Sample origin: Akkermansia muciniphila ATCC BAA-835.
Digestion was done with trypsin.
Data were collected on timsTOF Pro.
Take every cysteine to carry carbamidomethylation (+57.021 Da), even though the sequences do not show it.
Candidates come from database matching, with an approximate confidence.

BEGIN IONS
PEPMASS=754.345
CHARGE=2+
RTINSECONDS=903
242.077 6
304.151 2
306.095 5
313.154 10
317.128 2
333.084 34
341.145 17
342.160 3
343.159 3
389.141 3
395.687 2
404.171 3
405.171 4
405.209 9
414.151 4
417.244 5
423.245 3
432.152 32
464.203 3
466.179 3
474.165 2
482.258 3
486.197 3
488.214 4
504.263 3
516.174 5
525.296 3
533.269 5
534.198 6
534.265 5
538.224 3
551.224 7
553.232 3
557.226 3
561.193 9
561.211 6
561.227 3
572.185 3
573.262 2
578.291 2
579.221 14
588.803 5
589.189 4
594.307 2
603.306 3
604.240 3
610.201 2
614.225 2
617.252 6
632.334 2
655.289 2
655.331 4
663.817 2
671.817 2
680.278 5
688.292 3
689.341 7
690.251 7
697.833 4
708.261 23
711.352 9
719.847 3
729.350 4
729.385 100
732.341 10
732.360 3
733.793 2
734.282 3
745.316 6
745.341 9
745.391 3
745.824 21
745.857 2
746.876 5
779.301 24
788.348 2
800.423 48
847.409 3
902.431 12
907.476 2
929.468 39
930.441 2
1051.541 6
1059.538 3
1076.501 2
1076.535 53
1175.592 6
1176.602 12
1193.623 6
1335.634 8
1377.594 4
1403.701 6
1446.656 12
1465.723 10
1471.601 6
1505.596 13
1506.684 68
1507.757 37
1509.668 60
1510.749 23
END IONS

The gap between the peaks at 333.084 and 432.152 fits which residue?
The match is valine (V): gap 99.068, residue mass 99.068.

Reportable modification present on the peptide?
Reportable modification: yes; deamidation on N1.

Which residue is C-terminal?
Arginine, R.

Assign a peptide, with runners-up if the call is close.
  N[Deamidated]GCVFEAPVQTER: 98%

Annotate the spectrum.
m/z 317.128: GCV internal
m/z 333.084: b3
m/z 405.209: y3
m/z 432.152: b4
m/z 533.269: y4
m/z 551.224: a5
m/z 561.211: b5-H2O
m/z 579.221: b5
m/z 632.334: y5
m/z 690.251: b6-H2O
m/z 708.261: b6
m/z 729.385: y6
m/z 745.341: precursor-H2O++
m/z 745.824: precursor-NH3++
m/z 779.301: b7
m/z 800.423: y7
m/z 929.468: y8
m/z 1076.535: y9
m/z 1175.592: y10
m/z 1335.634: y11

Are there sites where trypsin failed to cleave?
No.

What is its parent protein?
Transcriptional regulator, AsnC family (Amuc_1770, B2UMN2), residues 144 to 156.

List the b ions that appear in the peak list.
b3, b4, b5, b6 and b7.